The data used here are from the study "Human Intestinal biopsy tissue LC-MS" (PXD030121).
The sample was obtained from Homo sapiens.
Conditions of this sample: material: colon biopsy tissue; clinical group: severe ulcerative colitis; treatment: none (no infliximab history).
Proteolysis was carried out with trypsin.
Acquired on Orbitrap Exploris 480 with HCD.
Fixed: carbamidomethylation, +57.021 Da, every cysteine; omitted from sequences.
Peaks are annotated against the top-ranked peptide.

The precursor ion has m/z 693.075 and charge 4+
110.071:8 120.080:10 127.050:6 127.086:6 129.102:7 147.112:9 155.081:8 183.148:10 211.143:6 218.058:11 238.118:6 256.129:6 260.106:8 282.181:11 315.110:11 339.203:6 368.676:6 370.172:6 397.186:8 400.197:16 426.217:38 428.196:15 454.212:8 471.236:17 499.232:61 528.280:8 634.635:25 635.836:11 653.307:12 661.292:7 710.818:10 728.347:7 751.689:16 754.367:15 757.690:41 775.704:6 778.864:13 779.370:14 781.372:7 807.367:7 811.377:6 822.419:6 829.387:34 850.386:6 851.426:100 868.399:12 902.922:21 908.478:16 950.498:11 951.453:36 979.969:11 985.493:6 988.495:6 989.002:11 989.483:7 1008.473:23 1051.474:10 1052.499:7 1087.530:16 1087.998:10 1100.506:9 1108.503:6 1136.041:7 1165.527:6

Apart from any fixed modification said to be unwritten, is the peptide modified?
None.

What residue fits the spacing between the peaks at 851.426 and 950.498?
Peak-to-peak difference 99.072; matches valine (V), residue mass 99.068.

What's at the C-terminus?
K (lysine).

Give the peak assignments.
| m/z | ion |
|---|---|
| 110.071 | imm. H |
| 120.080 | imm. F |
| 127.086 | internal GP-CO |
| 129.102 | y1-H2O |
| 147.112 | y1 |
| 155.081 | internal GP |
| 183.148 | internal PL-CO |
| 211.143 | internal PL |
| 218.058 | b2 |
| 256.129 | y4-NH3++ |
| 282.181 | internal PLA |
| 315.110 | b3 |
| 339.203 | internal GPLA |
| 370.172 | internal PGTGG |
| 400.197 | a4 |
| 426.217 | y7++ |
| 428.196 | b4 |
| 471.236 | a5 |
| 499.232 | b5 |
| 528.280 | y4 |
| 634.635 | y16+++ |
| 653.307 | b7 |
| 728.347 | y12++ |
| 754.367 | b8 |
| 757.690 | y21+++ |
| 778.864 | y13++ |
| 779.370 | y13++ iso1 |
| 781.372 | y22+++ |
| 811.377 | b9 |
| 829.387 | y14++ |
| 850.386 | b10-H2O |
| 851.426 | y7 |
| 868.399 | b10 |
| 902.922 | y15++ |
| 950.498 | y8 |
| 951.453 | y16++ |
| 979.969 | y17++ |
| 1008.473 | b20++ |
| 1136.041 | y21++ |

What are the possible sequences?
CGPLAPGTGGPFTTCHAHVPPESFFK
How sure: 0.99

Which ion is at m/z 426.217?
Peak at m/z 426.217, assigned y7++: the last 7 residues (PPESFFK), charge 2+.

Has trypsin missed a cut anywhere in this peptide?
No missed cleavages.